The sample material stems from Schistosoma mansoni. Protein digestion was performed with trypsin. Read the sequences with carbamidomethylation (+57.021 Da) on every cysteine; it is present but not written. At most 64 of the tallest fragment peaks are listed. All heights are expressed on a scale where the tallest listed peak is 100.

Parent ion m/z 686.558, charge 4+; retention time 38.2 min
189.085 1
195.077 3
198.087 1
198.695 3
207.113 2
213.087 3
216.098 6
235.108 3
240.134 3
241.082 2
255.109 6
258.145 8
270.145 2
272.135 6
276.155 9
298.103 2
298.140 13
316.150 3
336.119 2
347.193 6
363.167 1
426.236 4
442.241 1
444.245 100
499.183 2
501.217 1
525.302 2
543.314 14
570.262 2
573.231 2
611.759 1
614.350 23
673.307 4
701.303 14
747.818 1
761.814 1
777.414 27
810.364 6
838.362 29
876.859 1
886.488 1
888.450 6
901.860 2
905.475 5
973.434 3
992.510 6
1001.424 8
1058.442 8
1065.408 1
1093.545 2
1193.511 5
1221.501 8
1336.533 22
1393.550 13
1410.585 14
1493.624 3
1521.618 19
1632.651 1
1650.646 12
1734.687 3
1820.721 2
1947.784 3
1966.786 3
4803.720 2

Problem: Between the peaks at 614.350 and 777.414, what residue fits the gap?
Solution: Peak-to-peak difference 163.064; matches tyrosine (Y), residue mass 163.063.

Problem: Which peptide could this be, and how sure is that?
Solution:
* DRPGGSMHYGYDGQETSQYAVPAEK	99%

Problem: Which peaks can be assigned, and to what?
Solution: y2 276.155; y3 347.193; y4 444.245; y5 543.314; y6 614.350; y7 777.414; y8 905.475; y9 992.510; y10 1093.545; b2 272.135; b6 570.262; b7 701.303; b8 838.362; b9 1001.424; b9^2 501.217; b10 1058.442; b11 1221.501; b12 1336.533; b13 1393.550; b14 1521.618; b15 1650.646; b18 1966.786; y2-H2O 258.145; y4-H2O 426.236; y5-H2O 525.302; y8-NH3 888.450; b2-NH3 255.109; b15-H2O 1632.651; b16-NH3 1734.687; b17-H2O 1820.721; a7 673.307; a8 810.364; a9 973.434; a11 1193.511; a14 1493.624; internal TS 189.085; internal SQ-H2O 198.087; internal YA-CO 207.113; internal SQ 216.098; internal YA 235.108; internal PAE 298.140; internal GYD 336.119; internal QYA 363.167; internal YGYD 499.183

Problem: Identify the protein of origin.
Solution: Putative far upstream (Fuse) binding protein (G4VQS9), residues 258 to 282; number of other genes with the same peptide: 2.